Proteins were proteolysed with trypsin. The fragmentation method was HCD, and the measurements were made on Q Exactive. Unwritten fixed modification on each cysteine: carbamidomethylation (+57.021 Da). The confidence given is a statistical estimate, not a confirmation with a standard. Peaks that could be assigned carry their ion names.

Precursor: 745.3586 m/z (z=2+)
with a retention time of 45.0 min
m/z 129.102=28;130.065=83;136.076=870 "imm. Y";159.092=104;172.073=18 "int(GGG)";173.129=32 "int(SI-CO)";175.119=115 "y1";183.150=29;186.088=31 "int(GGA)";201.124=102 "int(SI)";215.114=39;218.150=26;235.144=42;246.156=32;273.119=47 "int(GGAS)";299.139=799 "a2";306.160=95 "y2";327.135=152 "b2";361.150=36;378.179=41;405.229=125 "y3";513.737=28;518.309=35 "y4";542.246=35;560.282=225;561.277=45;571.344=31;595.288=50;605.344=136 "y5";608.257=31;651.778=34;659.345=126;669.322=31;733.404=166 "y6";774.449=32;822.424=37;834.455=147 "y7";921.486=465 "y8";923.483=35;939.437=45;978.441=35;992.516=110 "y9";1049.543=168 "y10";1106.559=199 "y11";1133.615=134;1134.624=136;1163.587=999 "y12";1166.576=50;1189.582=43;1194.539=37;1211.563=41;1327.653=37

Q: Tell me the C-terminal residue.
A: Arginine, written R.

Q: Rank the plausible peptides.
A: {"YYGGGASTQSIVMR": "almost certain, 99%"}

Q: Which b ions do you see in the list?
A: b2.

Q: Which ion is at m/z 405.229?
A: m/z 405.229 is labelled y3, which refers to the last 3 residues (VMR), charge 1+.